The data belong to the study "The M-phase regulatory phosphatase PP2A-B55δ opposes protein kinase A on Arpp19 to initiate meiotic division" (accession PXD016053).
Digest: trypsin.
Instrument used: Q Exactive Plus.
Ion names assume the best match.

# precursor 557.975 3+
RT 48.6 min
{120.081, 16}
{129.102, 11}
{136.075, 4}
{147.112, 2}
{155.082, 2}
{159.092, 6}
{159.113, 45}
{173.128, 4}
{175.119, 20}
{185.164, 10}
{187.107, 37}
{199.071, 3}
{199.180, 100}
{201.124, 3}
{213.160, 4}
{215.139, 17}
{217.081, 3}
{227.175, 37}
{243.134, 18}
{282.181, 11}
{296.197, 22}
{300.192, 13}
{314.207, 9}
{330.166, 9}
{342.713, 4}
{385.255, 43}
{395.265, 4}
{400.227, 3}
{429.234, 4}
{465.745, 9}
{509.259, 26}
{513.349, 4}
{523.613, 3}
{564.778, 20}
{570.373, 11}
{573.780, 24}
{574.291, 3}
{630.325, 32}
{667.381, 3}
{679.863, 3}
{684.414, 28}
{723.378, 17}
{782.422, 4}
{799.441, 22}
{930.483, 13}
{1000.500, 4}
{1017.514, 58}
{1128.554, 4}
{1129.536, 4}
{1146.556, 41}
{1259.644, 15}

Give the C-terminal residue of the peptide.
Arginine, written R.

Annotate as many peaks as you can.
{"175.119": "y1 +R", "385.255": "y3 +PI", "513.349": "y4 +K", "570.373": "y5 +G", "684.414": "y6 +N", "342.713": "y6^2+", "799.441": "y7 +D", "400.227": "y7^2+", "930.483": "y8 +M", "465.745": "y8^2+", "1017.514": "y9 +S", "509.259": "y9^2+", "1146.556": "y10 +E", "573.780": "y10^2+", "1259.644": "y11 +I", "630.325": "y11^2+", "679.863": "y12^2+ +V", "723.378": "y13^2+ +S", "227.175": "b2 +LL", "314.207": "b3 +S", "667.381": "y6-NH3", "782.422": "y7-NH3", "1000.500": "y9-NH3", "1128.554": "y10-H2O", "1129.536": "y10-NH3", "564.778": "y10-H2O^2+", "296.197": "b3-H2O", "395.265": "b4-H2O", "199.180": "a2", "159.113": "internal-SV-CO", "173.128": "internal-LS-CO", "185.164": "internal-VI-CO", "187.107": "internal-SV", "199.071": "internal-ES-H2O", "201.124": "internal-LS", "213.160": "internal-VI", "215.139": "internal-IE-CO", "217.081": "internal-ES", "243.134": "internal-IE", "282.181": "internal-LSV-H2O", "300.192": "internal-LSV", "330.166": "internal-IES", "429.234": "internal-SVIE"}

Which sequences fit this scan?
* LLSVIESMDNGKPIR: 0.99

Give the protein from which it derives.
Aldehyde dehydrogenase domain-containing protein (XELAEV_18037826mg, A0A974CDA3), residues 164 to 178; number of other genes with the same peptide: 3.

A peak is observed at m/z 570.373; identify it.
The ion observed at m/z 570.373 is y5. It represents the last 5 residues (GKPIR), charge 1+.

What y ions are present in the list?
y1, y3, y4, y5, y6, y7, y8, y9, y10, y11, y12 and y13.